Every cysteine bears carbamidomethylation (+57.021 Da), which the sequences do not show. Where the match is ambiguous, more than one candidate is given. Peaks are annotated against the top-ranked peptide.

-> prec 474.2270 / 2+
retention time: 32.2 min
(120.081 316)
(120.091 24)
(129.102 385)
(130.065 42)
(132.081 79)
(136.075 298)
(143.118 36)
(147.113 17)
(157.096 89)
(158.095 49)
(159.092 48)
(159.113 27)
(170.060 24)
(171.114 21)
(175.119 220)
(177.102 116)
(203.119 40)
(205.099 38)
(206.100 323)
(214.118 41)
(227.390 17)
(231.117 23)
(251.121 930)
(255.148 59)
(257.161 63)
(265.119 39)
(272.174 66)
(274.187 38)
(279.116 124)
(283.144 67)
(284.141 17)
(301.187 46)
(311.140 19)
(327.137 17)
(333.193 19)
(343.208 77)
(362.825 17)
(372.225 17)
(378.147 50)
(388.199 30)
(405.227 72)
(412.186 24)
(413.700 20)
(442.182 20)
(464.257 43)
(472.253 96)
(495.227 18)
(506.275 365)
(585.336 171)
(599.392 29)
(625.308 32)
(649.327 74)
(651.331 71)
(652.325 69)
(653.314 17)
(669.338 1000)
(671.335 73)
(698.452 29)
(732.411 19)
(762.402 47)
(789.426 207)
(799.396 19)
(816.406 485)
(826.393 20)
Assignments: y1 (175.119); y2 (274.187); y3 (405.227); y4 (506.275); y5 (669.338); y6 (816.406); b2 (279.116); b3 (442.182); y1-NH3 (158.095); y2-NH3 (257.161); y3-NH3 (388.199); y5-H2O (651.331); a2 (251.121); int(MV-CO) (203.119); int(MV) (231.117); int(YT) (265.119); int(FY-CO) (283.144); int(FY) (311.140); int(FYT) (412.186); int(YTMV) (495.227); immonium F (120.081); immonium Y (136.075)
Candidates:
- MFYTMVR	99%
Error: -1.1 ppm
Matched intensity: 62%
Backbone bonds with an ion: 6 of 6
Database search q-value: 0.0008
From protein: Bifunctional uridylyltransferase/uridylyl-removing enzyme (glnD, Q8X8Y6)
Protein's organism: Escherichia coli
Order not shown by the fragments: none
Likely also present: GVGFLEAPR [z=2] - b2 (157.096); b3 (214.118); y2 (272.174); y3 (343.208); y4 (472.253); y5 (585.336); y7 (789.426)

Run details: The study's record names Escherichia coli and Saccharomyces cerevisiae. The study asks whether the Pol32 subunit of DNA polymerase delta contains a phosphorylation-regulated RPA-binding module that promotes break-induced replication. Recombinant Trx-Pol32 RBM fusion protein, expressed in E. coli, was phosphorylated in vitro by different TAP-tagged yeast kinases. Phosphorylation sites were then mapped by mass spectrometry. The sample: material: recombinant Trx-Pol32 RBM (aa 248-264) fusion protein expressed in E. coli; treatment: in vitro kinase reaction with TAP-tagged Rim11. The protein sample was treated with trypsin for digestion. MS/MS on Orbitrap Exploris 480, fragmentation by HCD.